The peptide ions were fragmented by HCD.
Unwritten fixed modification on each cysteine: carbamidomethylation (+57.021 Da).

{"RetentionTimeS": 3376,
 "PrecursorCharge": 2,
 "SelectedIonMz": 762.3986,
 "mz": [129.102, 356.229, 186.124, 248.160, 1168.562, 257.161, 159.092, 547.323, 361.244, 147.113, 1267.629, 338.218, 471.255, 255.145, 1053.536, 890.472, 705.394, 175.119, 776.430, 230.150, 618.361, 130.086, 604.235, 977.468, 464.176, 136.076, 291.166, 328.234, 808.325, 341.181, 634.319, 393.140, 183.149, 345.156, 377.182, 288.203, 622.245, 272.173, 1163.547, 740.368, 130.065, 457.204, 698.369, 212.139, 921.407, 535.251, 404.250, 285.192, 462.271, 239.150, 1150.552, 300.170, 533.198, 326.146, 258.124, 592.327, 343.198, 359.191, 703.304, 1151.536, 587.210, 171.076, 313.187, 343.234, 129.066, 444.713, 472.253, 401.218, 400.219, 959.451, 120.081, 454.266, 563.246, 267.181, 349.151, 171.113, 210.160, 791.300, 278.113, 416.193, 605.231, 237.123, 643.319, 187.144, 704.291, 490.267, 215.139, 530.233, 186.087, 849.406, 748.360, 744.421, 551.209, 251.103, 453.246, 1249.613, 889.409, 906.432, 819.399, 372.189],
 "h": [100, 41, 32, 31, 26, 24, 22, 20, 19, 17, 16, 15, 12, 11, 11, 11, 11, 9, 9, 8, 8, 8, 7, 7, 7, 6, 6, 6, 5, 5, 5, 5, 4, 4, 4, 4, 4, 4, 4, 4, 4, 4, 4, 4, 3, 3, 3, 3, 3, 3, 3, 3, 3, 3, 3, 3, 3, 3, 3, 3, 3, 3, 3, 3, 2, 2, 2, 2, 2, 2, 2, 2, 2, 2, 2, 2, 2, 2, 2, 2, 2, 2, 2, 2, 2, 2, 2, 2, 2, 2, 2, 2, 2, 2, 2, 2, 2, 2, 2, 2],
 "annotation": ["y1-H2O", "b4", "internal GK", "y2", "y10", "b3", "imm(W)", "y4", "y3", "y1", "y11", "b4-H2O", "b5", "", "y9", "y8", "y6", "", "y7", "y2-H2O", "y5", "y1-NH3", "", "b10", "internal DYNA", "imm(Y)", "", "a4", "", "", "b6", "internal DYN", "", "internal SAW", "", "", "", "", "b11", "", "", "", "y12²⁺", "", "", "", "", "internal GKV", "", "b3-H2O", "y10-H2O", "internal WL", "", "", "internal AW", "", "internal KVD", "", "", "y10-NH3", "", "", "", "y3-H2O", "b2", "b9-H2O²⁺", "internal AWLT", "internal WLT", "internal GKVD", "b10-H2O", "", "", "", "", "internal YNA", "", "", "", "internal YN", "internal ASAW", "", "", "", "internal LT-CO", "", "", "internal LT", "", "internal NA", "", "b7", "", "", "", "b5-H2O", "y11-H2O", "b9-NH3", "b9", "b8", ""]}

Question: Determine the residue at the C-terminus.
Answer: K, lysine.

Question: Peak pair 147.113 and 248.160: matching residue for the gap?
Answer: Delta = 101.047; match: threonine (T) (residue mass 101.048).

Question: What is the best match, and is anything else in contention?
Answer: AGKVDYNASAWLTK
Probability: 99%

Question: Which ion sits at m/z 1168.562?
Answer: m/z: 1168.562 | Ion: y10 | Description: the last 10 residues (DYNASAWLTK), charge 1+